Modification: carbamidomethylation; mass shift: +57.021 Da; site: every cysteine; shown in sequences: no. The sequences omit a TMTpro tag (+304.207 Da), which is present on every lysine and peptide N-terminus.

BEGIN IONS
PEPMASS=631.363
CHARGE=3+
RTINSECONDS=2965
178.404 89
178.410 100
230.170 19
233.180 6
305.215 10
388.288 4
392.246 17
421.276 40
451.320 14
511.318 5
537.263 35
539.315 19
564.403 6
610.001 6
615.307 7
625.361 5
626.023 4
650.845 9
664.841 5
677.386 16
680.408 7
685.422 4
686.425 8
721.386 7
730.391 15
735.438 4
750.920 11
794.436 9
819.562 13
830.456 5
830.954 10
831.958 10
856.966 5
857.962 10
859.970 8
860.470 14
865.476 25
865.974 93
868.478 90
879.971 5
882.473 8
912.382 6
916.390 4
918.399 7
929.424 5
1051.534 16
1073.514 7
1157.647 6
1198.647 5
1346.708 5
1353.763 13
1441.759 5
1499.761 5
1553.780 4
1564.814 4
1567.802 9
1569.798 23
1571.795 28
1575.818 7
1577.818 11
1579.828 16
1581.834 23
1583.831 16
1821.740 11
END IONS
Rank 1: SFPVNSDVGVLK plus a sodium ion in place of a proton (+21.982 Da), site not determined
Assignment confidence: about even
Alternatives: none in contention
Measured neutral mass: 1891.067 Da
Peaks accounted for:
539.315,b(2)
392.246,b(1)
677.386,y(10)++
451.320,y(1)
1353.763,y(10)
819.562,y(5)
750.920,y(11)++
305.215,cleaved tag
1073.514,b(7)
1157.647,y(8)
564.403,y(2)
1441.759,b(11)
625.361,p-H2O+++
511.318,a(2)
735.438,b(4)

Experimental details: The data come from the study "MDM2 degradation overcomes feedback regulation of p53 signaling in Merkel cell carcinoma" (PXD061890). The sample material stems from Homo sapiens. Proteolysis was carried out with trypsin. Tandem mass spectra were obtained on Orbitrap Fusion Lumos by means of HCD fragmentation.